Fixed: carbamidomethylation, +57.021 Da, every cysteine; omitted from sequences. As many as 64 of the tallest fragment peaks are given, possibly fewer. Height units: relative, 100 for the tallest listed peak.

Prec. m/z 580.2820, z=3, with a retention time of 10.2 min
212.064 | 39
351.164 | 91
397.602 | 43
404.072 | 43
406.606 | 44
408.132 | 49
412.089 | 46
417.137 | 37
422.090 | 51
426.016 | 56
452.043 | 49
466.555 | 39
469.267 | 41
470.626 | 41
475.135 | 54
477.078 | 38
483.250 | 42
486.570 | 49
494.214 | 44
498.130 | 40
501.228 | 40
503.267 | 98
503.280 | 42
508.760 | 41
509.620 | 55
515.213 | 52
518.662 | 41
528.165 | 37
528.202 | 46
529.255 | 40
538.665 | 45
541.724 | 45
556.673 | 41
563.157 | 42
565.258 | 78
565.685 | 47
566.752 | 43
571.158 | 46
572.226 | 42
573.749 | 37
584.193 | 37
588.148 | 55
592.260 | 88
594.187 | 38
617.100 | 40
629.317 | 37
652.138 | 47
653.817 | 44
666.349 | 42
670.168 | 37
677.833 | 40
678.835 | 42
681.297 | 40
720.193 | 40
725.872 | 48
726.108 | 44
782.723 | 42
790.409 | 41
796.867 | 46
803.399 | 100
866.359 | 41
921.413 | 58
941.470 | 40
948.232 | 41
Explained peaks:
m/z 503.28: y4
m/z 666.35: y5
m/z 803.40: y6
m/z 725.87: y11^2+
m/z 796.87: b12^2+
Best candidate: CKPNHWIHYENLK
Estimated confidence: toss-up, 60%
Competing matches: none
Measured neutral mass: 1737.824 Da

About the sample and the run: Sample details: organism: Macaca fascicularis; material: sperm. Proteolytic enzyme: trypsin. The data come from timsTOF Pro.